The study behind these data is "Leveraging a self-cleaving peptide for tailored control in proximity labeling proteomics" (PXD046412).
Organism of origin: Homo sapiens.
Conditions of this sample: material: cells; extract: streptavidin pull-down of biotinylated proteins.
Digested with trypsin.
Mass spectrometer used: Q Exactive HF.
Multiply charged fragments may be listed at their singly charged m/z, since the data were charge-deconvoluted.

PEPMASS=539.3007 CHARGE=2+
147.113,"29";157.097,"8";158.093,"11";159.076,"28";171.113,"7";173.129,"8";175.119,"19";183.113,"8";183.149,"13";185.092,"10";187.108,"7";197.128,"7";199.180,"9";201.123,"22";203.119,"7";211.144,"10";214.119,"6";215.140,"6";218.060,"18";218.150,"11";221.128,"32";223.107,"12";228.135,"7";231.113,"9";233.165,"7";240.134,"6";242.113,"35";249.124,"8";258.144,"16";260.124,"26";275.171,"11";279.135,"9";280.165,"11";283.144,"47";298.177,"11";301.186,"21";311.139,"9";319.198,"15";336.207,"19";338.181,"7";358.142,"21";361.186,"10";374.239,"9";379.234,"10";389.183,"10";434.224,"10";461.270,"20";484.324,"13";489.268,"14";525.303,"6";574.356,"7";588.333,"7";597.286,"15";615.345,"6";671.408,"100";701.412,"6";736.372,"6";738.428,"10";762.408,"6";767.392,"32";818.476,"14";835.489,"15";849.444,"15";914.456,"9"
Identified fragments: {"y1": 147.113, "b4": 461.270, "y2-17": 258.144, "y4": 489.268, "y2": 275.171, "a2": 199.180, "b9-17": 914.456, "y3": 374.239}
Possible identities:
#1 LLYAGADVQK 0.75
Measured neutral mass: 1076.587 Da